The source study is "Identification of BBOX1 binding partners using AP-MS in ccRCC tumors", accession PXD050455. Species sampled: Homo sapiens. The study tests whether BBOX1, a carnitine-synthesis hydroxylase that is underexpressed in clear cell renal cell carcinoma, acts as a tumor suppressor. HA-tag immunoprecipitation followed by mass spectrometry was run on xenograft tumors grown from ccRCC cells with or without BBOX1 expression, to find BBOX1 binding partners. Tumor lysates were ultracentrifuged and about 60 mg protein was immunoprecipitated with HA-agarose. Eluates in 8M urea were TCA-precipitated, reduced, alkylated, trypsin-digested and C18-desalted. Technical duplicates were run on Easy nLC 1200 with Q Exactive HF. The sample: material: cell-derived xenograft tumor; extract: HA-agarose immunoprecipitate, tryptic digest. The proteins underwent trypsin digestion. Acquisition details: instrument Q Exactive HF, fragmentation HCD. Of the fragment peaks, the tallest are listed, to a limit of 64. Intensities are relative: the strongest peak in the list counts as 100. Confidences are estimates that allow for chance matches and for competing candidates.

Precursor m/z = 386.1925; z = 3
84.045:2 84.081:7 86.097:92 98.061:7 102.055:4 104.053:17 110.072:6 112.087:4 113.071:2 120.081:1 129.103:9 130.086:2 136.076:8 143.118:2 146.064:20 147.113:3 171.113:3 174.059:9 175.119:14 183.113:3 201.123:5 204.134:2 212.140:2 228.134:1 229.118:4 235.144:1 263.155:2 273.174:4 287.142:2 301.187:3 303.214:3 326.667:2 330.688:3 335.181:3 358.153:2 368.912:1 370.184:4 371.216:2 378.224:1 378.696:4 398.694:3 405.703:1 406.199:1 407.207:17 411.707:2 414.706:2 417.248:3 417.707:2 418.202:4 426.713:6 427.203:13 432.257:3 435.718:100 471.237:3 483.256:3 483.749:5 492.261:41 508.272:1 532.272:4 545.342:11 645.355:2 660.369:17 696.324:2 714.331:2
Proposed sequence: (ac)-MLGGSGSHGRR [0.99]
Mods: acetylation on the N-terminus
Calculated mass: 1155.5567 Da
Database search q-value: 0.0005
Protein: Isoform 3 of Caldesmon (CALD1, Q05682-3)
Residues: 1-11
Marked peaks:
mz,ion
435.718,y9++
86.097,imm(L/I)
492.261,y10++
146.064,a1
407.207,y8++
104.053,imm(M)
175.119,y1
427.203,y9-NH3++
174.059,b1
110.072,imm(H)
426.713,y9-H2O++
483.749,y10-NH3++
112.087,imm(R-NH3)
370.184,y7-NH3++
378.696,y7++
171.113,int(LG)
398.694,y8-NH3++
483.256,y10-H2O++
335.181,y6++
287.142,b2
263.155,y4++
143.118,int(LG-CO)
371.216,y3-NH3
326.667,y6-NH3++
228.134,int(LGG)
508.272,y4-NH3